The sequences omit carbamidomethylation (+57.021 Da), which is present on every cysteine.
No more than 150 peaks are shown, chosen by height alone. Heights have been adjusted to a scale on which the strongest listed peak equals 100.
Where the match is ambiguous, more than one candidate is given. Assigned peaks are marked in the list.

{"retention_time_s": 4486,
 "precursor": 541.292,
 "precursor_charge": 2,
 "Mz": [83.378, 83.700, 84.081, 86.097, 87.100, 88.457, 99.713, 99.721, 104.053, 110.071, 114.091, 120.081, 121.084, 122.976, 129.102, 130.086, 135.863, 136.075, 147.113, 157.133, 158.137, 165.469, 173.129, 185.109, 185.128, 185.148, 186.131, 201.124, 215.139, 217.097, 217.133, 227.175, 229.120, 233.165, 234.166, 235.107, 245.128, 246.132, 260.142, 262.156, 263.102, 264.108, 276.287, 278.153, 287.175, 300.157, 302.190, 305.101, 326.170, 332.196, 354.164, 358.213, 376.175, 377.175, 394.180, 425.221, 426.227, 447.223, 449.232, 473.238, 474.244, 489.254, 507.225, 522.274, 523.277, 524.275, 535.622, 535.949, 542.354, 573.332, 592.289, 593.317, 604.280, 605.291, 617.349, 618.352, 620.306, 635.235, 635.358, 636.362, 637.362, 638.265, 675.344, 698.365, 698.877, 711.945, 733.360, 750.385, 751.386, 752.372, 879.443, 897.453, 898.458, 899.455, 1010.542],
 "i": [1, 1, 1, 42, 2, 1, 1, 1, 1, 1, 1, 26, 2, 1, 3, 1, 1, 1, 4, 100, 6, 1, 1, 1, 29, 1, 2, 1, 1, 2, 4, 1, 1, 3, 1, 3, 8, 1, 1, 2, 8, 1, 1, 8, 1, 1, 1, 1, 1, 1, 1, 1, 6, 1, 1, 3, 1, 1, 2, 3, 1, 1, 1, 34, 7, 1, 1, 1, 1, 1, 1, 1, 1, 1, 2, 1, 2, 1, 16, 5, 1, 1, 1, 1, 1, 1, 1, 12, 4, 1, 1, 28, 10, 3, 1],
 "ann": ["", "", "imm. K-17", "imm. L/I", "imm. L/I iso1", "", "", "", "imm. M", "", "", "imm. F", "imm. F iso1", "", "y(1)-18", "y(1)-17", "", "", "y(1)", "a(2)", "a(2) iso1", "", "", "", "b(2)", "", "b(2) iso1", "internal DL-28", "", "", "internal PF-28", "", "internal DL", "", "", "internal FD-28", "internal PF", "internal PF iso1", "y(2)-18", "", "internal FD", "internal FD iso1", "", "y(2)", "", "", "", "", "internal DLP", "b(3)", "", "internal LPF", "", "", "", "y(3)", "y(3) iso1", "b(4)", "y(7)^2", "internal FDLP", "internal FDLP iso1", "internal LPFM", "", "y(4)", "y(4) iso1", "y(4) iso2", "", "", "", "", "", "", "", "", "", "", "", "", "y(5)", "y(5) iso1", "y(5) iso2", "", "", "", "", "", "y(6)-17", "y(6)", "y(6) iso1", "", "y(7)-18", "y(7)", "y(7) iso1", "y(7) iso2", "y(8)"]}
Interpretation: AIFDLPFMK 99%
PTMs: none
Formula: C53H80N10O12S
Intensity explained: 91%
Backbone bonds with an ion: 8 of 8
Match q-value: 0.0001

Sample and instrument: Organism of origin: Psylliodes chrysocephalus. The sample: material: whole body, adult females (pool of 4). Digest: trypsin. Spectra were recorded on Q Exactive using HCD fragmentation.